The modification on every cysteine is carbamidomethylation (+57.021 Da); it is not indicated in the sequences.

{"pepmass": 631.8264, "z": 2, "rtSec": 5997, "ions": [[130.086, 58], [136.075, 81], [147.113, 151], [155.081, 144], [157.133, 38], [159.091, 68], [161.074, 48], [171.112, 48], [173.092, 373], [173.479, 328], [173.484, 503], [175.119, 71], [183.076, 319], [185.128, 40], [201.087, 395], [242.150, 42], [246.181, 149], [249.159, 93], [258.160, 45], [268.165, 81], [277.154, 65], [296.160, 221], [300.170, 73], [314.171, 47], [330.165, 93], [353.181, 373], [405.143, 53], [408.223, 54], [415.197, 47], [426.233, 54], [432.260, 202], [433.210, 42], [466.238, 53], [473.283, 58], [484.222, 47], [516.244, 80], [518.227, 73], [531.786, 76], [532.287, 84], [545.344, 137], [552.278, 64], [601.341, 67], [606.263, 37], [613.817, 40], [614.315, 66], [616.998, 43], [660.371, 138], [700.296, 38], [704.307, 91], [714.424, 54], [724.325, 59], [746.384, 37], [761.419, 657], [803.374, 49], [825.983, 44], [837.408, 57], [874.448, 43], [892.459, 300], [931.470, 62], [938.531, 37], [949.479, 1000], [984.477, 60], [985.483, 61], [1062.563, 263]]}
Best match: EALGMTDLWVK - 99%
Monoisotopic mass: 1261.6377 Da
Mass error: +0.5 ppm
Intensity explained: 69%
Bonds covered: 9 of 10
Species: Chlamydomonas reinhardtii
Observed mass: 1261.638 Da
Order not fixed by the main ion series: E1-A2
Ions assigned:
  130.086 y1-17
  147.113 y1
  157.133 int AL-28
  159.091 immonium W
  171.112 int LG
  173.092 a2
  183.076 b2-18
  185.128 int AL
  201.087 b2
  242.150 int ALG
  246.181 y2
  296.160 b3-18
  300.170 int LW
  314.171 b3
  330.165 int TDL
  353.181 b4-18
  405.143 int GMTD
  415.197 int DLW
  432.260 y3
  466.238 y8-18^2+
  484.222 b5-18
  516.244 int TDLW
  531.786 y9^2+
  532.287 y9^2+ M+1
  545.344 y4
  660.371 y5
  700.296 b7-18
  761.419 y6
  874.448 y7-18
  892.459 y7
  931.470 y8-18
  949.479 y8
  1062.563 y9

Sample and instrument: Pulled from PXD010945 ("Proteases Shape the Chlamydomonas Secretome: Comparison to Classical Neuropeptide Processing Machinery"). The sample was prepared from Chlamydomonas reinhardtii. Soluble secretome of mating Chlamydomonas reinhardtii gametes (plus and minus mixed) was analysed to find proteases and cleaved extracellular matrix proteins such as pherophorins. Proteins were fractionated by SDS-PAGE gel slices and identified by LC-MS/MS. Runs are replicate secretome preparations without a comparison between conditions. Digest: trypsin. Data were collected with HCD fragmentation on Orbitrap Fusion.